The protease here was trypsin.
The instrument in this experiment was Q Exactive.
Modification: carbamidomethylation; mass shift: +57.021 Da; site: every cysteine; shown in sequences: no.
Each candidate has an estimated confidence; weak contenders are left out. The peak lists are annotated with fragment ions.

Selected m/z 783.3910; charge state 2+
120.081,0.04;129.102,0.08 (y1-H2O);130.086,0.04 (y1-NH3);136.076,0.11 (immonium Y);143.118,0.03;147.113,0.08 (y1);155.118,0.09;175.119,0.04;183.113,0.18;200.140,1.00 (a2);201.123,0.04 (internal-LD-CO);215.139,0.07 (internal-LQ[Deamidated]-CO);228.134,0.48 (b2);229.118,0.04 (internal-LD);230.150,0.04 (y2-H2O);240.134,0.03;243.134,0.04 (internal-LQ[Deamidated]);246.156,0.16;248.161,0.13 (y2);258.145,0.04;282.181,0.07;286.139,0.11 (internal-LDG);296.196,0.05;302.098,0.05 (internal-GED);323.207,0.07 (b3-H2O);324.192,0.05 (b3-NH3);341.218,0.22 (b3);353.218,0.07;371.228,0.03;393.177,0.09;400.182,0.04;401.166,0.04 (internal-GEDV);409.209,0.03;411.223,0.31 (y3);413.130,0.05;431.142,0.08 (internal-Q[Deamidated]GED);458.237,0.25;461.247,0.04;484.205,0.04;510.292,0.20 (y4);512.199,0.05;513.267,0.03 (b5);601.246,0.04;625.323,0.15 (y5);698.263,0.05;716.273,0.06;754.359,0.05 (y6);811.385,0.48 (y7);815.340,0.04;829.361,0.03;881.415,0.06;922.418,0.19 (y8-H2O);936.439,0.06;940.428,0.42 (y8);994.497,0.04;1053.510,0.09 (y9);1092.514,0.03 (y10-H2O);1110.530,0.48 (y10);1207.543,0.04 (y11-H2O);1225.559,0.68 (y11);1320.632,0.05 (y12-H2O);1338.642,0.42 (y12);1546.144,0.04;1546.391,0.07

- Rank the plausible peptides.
  NLLDGLQ[Deamidated]GEDVYTK
Estimated probability: 0.99

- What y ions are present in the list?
  y1, y2, y3, y4, y5, y6, y7, y8, y9, y10, y11 and y12.

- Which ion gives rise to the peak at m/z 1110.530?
  The ion observed at m/z 1110.530 is y10. It represents the last 10 residues (GLQGEDVYTK), charge 1+.